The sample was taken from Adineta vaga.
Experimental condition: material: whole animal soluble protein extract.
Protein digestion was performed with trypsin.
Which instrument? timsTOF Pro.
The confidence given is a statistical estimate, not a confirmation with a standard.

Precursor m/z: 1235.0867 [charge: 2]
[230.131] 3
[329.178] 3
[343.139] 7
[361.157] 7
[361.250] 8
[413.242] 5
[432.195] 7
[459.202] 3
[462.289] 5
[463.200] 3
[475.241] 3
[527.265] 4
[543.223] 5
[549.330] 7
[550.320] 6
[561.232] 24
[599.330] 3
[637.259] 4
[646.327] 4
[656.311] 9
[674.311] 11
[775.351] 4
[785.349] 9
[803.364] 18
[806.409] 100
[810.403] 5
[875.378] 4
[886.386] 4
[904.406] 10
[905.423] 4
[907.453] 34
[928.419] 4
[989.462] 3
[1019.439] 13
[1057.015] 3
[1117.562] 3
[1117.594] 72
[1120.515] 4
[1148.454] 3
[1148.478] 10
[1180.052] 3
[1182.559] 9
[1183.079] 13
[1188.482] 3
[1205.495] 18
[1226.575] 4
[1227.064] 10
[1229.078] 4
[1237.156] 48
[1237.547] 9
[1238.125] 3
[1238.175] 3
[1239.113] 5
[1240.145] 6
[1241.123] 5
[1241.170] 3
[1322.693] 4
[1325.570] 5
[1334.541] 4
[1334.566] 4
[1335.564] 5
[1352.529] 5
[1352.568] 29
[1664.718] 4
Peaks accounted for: [(361.250, "y3 +LTK"), (462.289, "y4 +T"), (549.330, "y5 +S"), (806.409, "y7 +PC[+57.0215]"), (907.453, "y8 +T"), (1117.594, "y10 +PI"), (361.157, "b3 +C[+57.0215]TV"), (432.195, "b4 +A"), (561.232, "b5 +E"), (674.311, "b6 +L"), (803.364, "b7 +E"), (904.406, "b8 +T"), (1019.439, "b9 +D"), (1148.478, "b10 +E"), (1205.495, "b11 +G"), (1352.568, "b12 +F"), (343.139, "b3-H2O"), (543.223, "b5-H2O"), (656.311, "b6-H2O"), (785.349, "b7-H2O"), (886.386, "b8-H2O"), (1334.566, "b12-H2O"), (646.327, "a6"), (1226.575, "precursor-NH3++"), (413.242, "int. VAEL"), (1335.564, "b12-H2O 13C")]
Assignment: C[+57.0215]TVAELETDEGFPITPC[+57.0215]STLTK, probability 99%
Modified residues: carbamidomethylation on C1 and carbamidomethylation on C17
Calculated mass: 2468.1451 Da
Bond coverage: 15 of 21
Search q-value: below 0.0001
Observed mass: 2468.159 Da
Residues the ladder does not order: C1-V3, P13-I14, P16-C17, L20-K22